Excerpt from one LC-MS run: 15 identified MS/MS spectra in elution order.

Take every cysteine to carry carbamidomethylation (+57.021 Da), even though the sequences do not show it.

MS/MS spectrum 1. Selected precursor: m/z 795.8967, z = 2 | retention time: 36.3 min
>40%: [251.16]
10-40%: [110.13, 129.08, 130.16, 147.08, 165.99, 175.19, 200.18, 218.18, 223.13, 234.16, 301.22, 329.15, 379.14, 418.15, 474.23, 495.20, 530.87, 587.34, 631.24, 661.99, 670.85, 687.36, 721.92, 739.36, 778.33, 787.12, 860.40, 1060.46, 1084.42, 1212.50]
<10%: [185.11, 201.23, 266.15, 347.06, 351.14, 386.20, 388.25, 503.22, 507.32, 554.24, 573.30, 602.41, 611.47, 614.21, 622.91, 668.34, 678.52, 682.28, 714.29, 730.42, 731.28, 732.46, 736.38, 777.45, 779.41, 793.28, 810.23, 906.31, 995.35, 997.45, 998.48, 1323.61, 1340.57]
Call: LHQGASHEEALAEAK
Certainty: 0.99
Alternative assignments: none in contention
Fragment assignments:
mz,ion
110.13,imm(H)
129.08,y1-H2O
147.08,y1
200.18,y2-H2O
218.18,y2
223.13,a2
251.16,b2
329.15,y3-H2O
347.06,y3
351.14,a3
379.14,b3
418.15,y4 or b4-H2O
495.20,b9++
507.32,b5
530.87,b10++
587.34,b11++
602.41,y6
622.91,b12++
661.99,y13-H2O++
670.85,y13++
687.36,b13++
730.42,y14-H2O++
739.36,y14++
787.12,precursor-H2O++
860.40,y8 or b8
997.45,y9
1060.46,b10
1084.42,y10
1212.50,y12
1323.61,y13-NH3
1340.57,y13

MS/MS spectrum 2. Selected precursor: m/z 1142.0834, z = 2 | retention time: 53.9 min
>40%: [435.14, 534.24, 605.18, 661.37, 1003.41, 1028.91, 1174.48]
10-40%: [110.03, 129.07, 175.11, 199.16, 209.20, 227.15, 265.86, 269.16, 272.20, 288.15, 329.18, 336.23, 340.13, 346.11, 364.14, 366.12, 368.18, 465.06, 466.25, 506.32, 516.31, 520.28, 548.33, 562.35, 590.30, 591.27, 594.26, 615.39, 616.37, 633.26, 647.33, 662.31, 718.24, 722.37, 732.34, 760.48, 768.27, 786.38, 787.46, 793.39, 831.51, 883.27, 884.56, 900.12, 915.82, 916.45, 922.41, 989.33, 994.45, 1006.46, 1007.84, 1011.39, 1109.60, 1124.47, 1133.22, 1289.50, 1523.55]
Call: LLPEHAVAYDGNPLAQQHGPR
Certainty: 0.99
Alternative assignments: none in contention
Fragment assignments:
mz,ion
110.03,imm(H)
175.11,y1
199.16,a2
209.20,b2-H2O
227.15,b2
272.20,y2
329.18,y3
466.25,y4
562.35,a5
590.30,b5
594.26,y5
633.26,a6
661.37,b6
662.31,b6 iso1
722.37,y6
732.34,a7
760.48,b7
793.39,y7
831.51,b8
915.82,y17++
994.45,b9
1003.41,y9
1006.46,b19++
1028.91,y19++
1109.60,b10
1133.22,precursor-H2O++
1174.48,y11
1289.50,y12

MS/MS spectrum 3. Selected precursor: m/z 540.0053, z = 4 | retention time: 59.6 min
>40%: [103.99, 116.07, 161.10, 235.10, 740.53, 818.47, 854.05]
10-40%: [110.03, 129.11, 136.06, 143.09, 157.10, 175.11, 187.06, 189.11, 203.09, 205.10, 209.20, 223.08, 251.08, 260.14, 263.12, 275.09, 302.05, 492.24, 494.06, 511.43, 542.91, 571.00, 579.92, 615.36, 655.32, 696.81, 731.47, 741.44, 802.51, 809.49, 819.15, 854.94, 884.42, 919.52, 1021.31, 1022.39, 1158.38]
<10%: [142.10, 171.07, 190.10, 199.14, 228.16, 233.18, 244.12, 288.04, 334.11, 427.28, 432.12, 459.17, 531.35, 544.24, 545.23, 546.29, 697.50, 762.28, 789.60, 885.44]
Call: STMMAGVSYAHHTQYGFLR
Certainty: 0.99
Alternative assignments: none in contention
Fragment assignments:
mz,ion
103.99,imm(M)
110.03,imm(H)
136.06,imm(Y)
157.10,y1-H2O
161.10,a2
171.07,b2-H2O
175.11,y1
189.11,b2
288.04,y2
302.05,b3-H2O
492.24,y4
511.43,y8++
546.29,y14+++
579.92,y9++
615.36,y10++
655.32,y5
696.81,y11++
731.47,y12-H2O++
740.53,y12++
809.49,y14-H2O++
818.47,y14++
854.05,y15++
884.42,y7
885.44,y7 iso1
919.52,y16++
1021.31,y8
1022.39,y8 iso1

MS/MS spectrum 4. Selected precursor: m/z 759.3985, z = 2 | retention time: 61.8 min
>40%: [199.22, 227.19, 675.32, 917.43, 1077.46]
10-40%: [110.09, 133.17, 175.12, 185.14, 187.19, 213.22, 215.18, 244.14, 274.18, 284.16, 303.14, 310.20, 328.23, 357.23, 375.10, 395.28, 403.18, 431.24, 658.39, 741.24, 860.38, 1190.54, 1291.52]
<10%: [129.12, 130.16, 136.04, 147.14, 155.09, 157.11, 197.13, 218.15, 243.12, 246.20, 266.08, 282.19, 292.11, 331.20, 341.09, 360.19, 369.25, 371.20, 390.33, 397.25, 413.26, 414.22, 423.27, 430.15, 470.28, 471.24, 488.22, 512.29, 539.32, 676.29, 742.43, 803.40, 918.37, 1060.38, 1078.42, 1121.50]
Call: ILTLCGGQPFGAQR
Certainty: 0.99
Alternative assignments: none in contention
Fragment assignments:
mz,ion
157.11,y1-H2O
175.12,y1
199.22,a2
227.19,b2
303.14,y2
310.20,b3-H2O
328.23,b3
357.23,y3-NH3
413.26,a4 or y4-H2O
423.27,b4-H2O
431.24,y4
539.32,y10++
658.39,b6
675.32,y6
676.29,y6 iso1
803.40,y7
860.38,y8
917.43,y9
918.37,y9 iso1
1060.38,y10-NH3
1077.46,y10
1078.42,y10 iso1
1190.54,y11
1291.52,y12

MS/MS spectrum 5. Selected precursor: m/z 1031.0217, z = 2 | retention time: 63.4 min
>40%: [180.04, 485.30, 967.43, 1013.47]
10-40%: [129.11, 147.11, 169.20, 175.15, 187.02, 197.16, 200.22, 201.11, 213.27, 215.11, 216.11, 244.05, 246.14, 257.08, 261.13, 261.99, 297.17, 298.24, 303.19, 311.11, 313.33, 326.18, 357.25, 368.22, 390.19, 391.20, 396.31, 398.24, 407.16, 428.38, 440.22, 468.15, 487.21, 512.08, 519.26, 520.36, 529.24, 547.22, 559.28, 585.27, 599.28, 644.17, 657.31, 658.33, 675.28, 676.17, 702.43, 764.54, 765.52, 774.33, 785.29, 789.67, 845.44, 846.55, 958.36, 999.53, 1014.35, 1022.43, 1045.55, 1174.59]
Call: AGSSANDVWQTVAVGESVRK
Certainty: 0.90
Alternative assignments: none in contention
Fragment assignments:
mz,ion
129.11,b2
147.11,y1
303.19,y2 or b4
585.27,b7-H2O
657.31,y6-H2O
658.33,y6-NH3
675.28,y6
676.17,y6 iso1
702.43,b8
774.33,y7
845.44,y8
846.55,y8 iso1
967.43,y18++
1022.43,precursor-H2O++
1045.55,y10

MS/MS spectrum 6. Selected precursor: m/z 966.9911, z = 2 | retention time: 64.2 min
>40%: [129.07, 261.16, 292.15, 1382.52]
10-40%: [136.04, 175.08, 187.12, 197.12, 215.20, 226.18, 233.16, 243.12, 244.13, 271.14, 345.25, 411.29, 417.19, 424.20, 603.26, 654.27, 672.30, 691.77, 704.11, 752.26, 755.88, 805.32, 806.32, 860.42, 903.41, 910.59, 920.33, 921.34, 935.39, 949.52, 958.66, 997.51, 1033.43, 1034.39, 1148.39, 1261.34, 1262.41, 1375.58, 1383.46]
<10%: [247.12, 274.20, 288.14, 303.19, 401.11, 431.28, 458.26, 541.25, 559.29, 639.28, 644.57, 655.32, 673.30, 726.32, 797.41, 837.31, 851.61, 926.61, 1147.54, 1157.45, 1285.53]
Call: TLTDKLNNIDTTWNQR
Certainty: 0.99
Alternative assignments: none in contention
Fragment assignments:
mz,ion
175.08,y1
187.12,a2
197.12,b2-H2O
215.20,b2
288.14,a3
303.19,y2
417.19,y3
431.28,b4
541.25,b5-H2O
559.29,b5
603.26,y4
654.27,b6-H2O
672.30,b6
805.32,y6
903.41,y7-NH3
920.33,y7
1033.43,y8
1147.54,y9

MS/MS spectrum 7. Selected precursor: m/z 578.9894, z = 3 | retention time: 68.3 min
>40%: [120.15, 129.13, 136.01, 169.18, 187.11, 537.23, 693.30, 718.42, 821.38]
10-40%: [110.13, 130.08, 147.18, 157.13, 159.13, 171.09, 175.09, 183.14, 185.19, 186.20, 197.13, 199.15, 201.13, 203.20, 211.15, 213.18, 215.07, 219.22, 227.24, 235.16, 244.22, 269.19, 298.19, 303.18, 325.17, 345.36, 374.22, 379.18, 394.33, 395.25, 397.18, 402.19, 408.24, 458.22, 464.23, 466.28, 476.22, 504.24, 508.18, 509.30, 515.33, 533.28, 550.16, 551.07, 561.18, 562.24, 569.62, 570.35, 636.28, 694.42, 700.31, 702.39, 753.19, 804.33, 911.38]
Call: TLKDFIPVQGVYAAGR
Certainty: 0.99
Alternative assignments: none in contention
Fragment assignments:
mz,ion
120.15,imm(F)
136.01,imm(Y)
175.09,y1
187.11,a2
197.13,b2-H2O
215.07,b2
269.19,y5++
303.18,y3
325.17,b3-H2O
374.22,y4
408.24,b7++
458.22,b4
509.30,y10++
537.23,y5
636.28,y6
693.30,y7
694.42,y7 iso1
718.42,b6
804.33,y8-NH3
821.38,y8

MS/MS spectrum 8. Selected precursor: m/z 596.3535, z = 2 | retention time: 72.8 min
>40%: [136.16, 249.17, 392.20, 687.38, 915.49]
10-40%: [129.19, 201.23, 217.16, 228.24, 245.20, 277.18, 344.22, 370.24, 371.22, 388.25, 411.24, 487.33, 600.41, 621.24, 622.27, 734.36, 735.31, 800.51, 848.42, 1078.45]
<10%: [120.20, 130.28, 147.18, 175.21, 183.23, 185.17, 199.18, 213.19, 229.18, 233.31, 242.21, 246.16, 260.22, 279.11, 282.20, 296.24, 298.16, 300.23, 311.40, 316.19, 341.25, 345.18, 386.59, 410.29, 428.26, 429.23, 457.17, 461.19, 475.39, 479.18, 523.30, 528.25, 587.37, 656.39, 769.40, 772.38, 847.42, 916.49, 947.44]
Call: LYDLSIVQIK
Certainty: 0.99
Alternative assignments: none in contention
Fragment assignments:
mz,ion
129.19,y1-H2O
136.16,imm(Y)
147.18,y1
242.21,y2-H2O
249.17,a2
260.22,y2
277.18,b2
344.22,y6++
370.24,y3-H2O
388.25,y3
392.20,b3
487.33,y4
587.37,precursor-H2O++
600.41,y5
687.38,y6
800.51,y7
915.49,y8
916.49,y8 iso1

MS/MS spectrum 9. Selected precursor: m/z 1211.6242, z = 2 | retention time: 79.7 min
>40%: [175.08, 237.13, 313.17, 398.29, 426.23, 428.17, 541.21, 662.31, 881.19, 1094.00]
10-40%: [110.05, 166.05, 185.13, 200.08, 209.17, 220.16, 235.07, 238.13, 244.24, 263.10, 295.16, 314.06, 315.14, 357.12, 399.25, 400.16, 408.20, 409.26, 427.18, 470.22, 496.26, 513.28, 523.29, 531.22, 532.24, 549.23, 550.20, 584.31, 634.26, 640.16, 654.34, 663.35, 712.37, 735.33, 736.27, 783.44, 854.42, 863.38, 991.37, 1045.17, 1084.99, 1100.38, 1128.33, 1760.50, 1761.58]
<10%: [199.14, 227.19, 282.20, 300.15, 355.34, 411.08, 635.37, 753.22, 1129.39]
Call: VHPTNIPALGFFHQQGFQIDR
Certainty: 0.99
Alternative assignments: none in contention
Fragment assignments:
mz,ion
110.05,imm(H)
175.08,y1
209.17,a2
237.13,b2
513.28,y4-H2O
531.22,y4 or b5-H2O
549.23,b5
634.26,a6
662.31,b6
663.35,b6 iso1
735.33,y6
863.38,y7
881.19,y15++
991.37,y8
1045.17,y18++
1094.00,y19++
1128.33,y9
1129.39,y9 iso1

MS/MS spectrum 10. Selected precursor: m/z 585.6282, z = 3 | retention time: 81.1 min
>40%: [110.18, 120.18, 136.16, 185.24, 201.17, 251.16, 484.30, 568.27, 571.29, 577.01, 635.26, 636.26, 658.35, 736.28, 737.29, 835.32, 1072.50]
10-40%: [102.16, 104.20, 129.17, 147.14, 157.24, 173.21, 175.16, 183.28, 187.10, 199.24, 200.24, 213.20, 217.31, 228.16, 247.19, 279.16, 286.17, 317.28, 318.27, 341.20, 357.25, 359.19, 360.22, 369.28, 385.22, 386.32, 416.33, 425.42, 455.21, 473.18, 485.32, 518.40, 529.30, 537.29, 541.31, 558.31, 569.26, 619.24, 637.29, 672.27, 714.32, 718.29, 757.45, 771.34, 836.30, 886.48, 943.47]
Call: MFTGSIVALVTPM[Oxidation]DEK
Certainty: 0.90
Alternative assignments: none in contention
Fragment assignments:
mz,ion
104.20,imm(M)
120.18,imm(F)
147.14,y1
251.16,a2
279.16,b2
635.26,y5
636.26,y5 iso1
718.29,b7-H2O or y6-H2O
736.28,y6 or b7
835.32,y7
836.30,y7 iso1

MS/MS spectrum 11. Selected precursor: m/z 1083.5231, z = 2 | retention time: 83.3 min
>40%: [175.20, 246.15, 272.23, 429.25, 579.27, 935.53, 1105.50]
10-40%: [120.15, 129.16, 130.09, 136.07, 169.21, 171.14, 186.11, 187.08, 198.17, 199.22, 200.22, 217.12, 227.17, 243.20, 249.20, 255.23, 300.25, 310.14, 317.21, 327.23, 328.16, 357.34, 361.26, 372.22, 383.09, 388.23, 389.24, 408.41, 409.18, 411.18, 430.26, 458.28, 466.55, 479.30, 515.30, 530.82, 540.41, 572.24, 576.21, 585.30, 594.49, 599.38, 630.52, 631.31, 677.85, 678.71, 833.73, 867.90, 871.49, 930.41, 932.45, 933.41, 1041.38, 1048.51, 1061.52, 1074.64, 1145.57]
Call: WISDTESELGLGTVVAM[Oxidation]DAR
Certainty: 0.90
Alternative assignments: none in contention
Fragment assignments:
mz,ion
175.20,y1
246.15,y2
272.23,a2
300.25,b2
361.26,y3
579.27,y5
585.30,b5-H2O
930.41,b8-H2O
935.53,y9
1048.51,y10
1061.52,b9
1074.64,precursor-H2O++
1105.50,y11

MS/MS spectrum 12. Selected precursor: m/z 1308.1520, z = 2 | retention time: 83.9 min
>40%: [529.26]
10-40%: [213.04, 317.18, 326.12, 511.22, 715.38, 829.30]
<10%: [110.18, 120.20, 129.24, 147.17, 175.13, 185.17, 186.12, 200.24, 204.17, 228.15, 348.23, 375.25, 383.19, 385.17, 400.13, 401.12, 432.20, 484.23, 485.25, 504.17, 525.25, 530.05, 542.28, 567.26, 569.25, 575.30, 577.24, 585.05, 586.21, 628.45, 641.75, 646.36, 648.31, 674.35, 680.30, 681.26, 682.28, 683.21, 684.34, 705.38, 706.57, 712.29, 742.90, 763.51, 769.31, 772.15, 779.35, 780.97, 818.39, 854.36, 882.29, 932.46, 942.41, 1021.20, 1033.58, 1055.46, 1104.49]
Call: NIM[Oxidation]EAHGLTNANFMIINSVPDLGK
Certainty: 0.99
Alternative assignments: none in contention
Fragment assignments:
mz,ion
110.18,imm(H)
120.20,imm(F)
147.17,y1
186.12,y2-H2O
200.24,a2
204.17,y2
228.15,b2
317.18,y3
375.25,b3
432.20,y4
504.17,b4
511.22,y5-H2O
529.26,y5
575.30,b5
628.45,y6
684.34,a6
712.29,b6
715.38,y7
769.31,b7
829.30,y8
854.36,a8
882.29,b8
942.41,y9
1055.46,y10

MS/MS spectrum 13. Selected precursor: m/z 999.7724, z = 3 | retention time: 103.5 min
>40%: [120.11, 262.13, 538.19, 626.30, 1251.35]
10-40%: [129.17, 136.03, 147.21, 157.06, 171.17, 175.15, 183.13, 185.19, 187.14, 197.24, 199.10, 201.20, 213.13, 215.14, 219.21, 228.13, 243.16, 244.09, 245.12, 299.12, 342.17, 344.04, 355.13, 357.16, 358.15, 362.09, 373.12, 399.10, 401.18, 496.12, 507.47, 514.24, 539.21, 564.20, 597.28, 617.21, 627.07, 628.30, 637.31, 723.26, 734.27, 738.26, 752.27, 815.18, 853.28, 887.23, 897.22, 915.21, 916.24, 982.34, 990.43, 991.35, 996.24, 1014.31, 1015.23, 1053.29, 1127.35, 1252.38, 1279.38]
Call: TSGCSGMAYVLEFVDEPTAEDTVFEDK
Certainty: 0.99
Alternative assignments: none in contention
Fragment assignments:
mz,ion
120.11,imm(F)
136.03,imm(Y)
262.13,y2
373.12,y3-H2O
538.19,y4
539.21,y4 iso1
626.30,y11++
637.31,y5
734.27,b8-H2O
738.26,y6
752.27,b8 or b14++
853.28,y7
887.23,a9
897.22,b9-H2O
915.21,b9
916.24,b9 iso1
982.34,y8
996.24,b10-H2O
1014.31,b10
1015.23,b10 iso1
1053.29,y9
1127.35,b11
1251.35,y11
1252.38,y11 iso1

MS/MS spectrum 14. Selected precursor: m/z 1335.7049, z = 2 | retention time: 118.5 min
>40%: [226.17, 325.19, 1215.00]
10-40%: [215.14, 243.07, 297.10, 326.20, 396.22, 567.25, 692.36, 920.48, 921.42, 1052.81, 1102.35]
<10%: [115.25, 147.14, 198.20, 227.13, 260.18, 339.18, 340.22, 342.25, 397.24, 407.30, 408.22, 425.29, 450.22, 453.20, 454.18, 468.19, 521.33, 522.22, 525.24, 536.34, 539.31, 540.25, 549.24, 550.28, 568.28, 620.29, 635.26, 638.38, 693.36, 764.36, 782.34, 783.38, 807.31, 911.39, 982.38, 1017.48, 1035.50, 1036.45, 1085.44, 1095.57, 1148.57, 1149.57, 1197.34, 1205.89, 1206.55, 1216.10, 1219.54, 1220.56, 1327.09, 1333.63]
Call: EIPQVAGSLEEALNALDLDREFLK
Certainty: 0.99
Alternative assignments: none in contention
Fragment assignments:
mz,ion
147.14,y1
215.14,a2
243.07,b2
260.18,y2
407.30,y3
450.22,b4-H2O
468.19,b4
536.34,y4
539.31,a5
549.24,b5-H2O
567.25,b5
568.28,b5 iso1
620.29,b6-H2O
638.38,b6
692.36,y5
693.36,y5 iso1
764.36,b8-H2O
782.34,b8
783.38,b8 iso1
807.31,y6
920.48,y7
921.42,y7 iso1
1017.48,y8-H2O
1035.50,y8
1036.45,y8 iso1
1052.81,y19++
1102.35,y20++
1148.57,y9
1149.57,y9 iso1
1206.55,b12-H2O
1215.00,y22++
1219.54,y10
1333.63,y11

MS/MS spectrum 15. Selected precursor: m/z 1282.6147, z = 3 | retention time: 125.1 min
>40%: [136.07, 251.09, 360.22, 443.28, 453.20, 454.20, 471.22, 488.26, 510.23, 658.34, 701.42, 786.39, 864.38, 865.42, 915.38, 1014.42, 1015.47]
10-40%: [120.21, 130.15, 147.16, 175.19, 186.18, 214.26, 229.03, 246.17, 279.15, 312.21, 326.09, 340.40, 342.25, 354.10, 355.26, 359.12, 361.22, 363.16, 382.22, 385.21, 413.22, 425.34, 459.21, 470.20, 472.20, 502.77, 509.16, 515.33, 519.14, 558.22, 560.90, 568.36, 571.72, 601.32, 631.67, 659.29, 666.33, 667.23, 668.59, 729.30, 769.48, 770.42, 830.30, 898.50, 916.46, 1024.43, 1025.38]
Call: EGANVPVYVLEYLLGM[Oxidation]YCASDDDQIVEQGLQNVK
Certainty: 0.90
Alternative assignments: none in contention
Fragment assignments:
mz,ion
136.07,imm(Y)
147.16,y1
229.03,y2-NH3
246.17,y2
342.25,y3-H2O
354.10,b4-H2O
360.22,y3
361.22,y3 iso1
453.20,b5-H2O
470.20,y4-H2O
471.22,b5
472.20,b5 iso1
488.26,y4
568.36,b6
601.32,y5
658.34,y6
659.29,y6 iso1
667.23,b7
786.39,y7
830.30,b8
898.50,y8-NH3
915.38,y8
916.46,y8 iso1
1014.42,y9
1015.47,y9 iso1

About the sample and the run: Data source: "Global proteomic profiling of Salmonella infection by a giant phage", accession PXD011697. The biological material was derived from Salmonella phage SPN3US. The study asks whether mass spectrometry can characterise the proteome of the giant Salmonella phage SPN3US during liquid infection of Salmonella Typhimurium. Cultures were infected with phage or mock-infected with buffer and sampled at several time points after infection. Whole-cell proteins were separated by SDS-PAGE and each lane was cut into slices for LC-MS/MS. Conditions of this sample: material: cells; medium: M9CA medium with glucose. Digestion of the proteins employed trypsin. These spectra were measured on Orbitrap Fusion Lumos. MS2 resolution: low (0.5 m/z tolerance).